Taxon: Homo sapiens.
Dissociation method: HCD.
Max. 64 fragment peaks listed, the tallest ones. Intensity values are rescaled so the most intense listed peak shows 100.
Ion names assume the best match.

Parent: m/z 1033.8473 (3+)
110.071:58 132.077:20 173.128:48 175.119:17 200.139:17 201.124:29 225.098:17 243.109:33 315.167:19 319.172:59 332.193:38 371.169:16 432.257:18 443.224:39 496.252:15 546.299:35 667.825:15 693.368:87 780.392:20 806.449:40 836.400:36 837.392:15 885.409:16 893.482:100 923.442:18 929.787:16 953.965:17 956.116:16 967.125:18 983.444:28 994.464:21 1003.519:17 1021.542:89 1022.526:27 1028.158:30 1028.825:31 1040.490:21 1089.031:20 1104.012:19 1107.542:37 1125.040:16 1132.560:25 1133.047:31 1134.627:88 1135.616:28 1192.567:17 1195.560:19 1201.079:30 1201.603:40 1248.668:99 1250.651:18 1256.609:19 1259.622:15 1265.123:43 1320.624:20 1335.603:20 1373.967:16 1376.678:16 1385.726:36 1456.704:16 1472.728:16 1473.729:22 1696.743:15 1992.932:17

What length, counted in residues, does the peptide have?
Number of residues: 30.

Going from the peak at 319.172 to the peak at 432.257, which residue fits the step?
The residue matching the gap of 113.085 is leucine or isoleucine (L/I), residue mass 113.084.

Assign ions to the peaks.
175.119 is y1 +R, 319.172 is y3 +GS, 432.257 is y4 +I, 546.299 is y5 +N, 693.368 is y6 +F, 806.449 is y7 +I, 893.482 is y8 +S, 1021.542 is y9 +Q, 1134.627 is y10 +L, 1248.668 is y11 +N, 1385.726 is y12 +H, 780.392 is y14 2+ +SS, 1132.560 is y22 2+, 1201.079 is y23 2+ +H, 1265.123 is y25 2+ +GA, 201.124 is b2 +SL, 315.167 is b3 +N, 443.224 is b4 +Q, 836.400 is b8, 923.442 is b9 +S, 994.464 is b10 +A, 1107.542 is b11 +L, 983.444 is b20 2+, 1104.012 is b22 2+ +LQ, 1003.519 is y9-H2O, 1192.567 is y23-NH3 2+, 1256.609 is y25-NH3 2+, 1320.624 is y26-NH3 2+, 667.825 is b14-H2O 2+, 1195.560 is b24-NH3 2+, 173.128 is a2, 1028.158 is parent-NH3 3+, 225.098 is int HS, 243.109 is int NQ, 371.169 is int NQQ, 110.071 is immonium H

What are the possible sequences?
SLNQQGAHSALSSASTSSHNLQSIFNIGSR
ID confidence: 0.99

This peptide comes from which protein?
Matrin-3 (MATR3, P43243), residues 63 to 92.

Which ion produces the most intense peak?
m/z 893.482 corresponds to y8, i.e. the last 8 residues (SIFNIGSR), charge 1+.

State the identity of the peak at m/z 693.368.
At m/z 693.368: y6, corresponding to the last 6 residues (FNIGSR), charge 1+.